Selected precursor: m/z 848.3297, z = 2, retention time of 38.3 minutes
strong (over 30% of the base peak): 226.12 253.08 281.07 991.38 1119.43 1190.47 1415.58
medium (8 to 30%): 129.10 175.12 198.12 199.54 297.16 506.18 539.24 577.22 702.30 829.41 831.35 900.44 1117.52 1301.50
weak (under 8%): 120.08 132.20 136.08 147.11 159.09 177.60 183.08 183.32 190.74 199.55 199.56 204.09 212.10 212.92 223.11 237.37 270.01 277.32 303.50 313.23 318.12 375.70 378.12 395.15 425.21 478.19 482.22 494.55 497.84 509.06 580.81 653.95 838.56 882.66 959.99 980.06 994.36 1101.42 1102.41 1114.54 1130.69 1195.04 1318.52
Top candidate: C(+39.99)HPQAQC(+57.02)EYGFC(+57.02)R
Conf.: 75%
Lower-ranked matches: something else (25%)
Precursor neutral mass: 1694.645 Da
Peaks accounted for: [(175.12, "y1"), (482.22, "y3"), (539.24, "y4"), (702.30, "y5"), (831.35, "y6"), (991.38, "y7"), (1119.43, "y8"), (1190.47, "y9"), (1318.52, "y10"), (1415.58, "y11"), (281.07, "b2"), (378.12, "b3"), (506.18, "b4"), (577.22, "b5"), (994.36, "b8"), (318.12, "y2-NH3"), (1101.42, "y8-H2O"), (1102.41, "y8-NH3"), (1301.50, "y10-NH3"), (253.08, "a2"), (478.19, "a4"), (198.12, "int. PQ-CO"), (226.12, "int. PQ"), (297.16, "int. PQA"), (425.21, "int. PQAQ"), (120.08, "F immonium"), (136.08, "Y immonium")]

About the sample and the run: The sample is from Schistosoma mansoni. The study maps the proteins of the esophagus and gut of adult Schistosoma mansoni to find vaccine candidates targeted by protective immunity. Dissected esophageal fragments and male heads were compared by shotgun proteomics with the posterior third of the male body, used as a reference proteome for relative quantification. Proteins were cut into peptides with trypsin.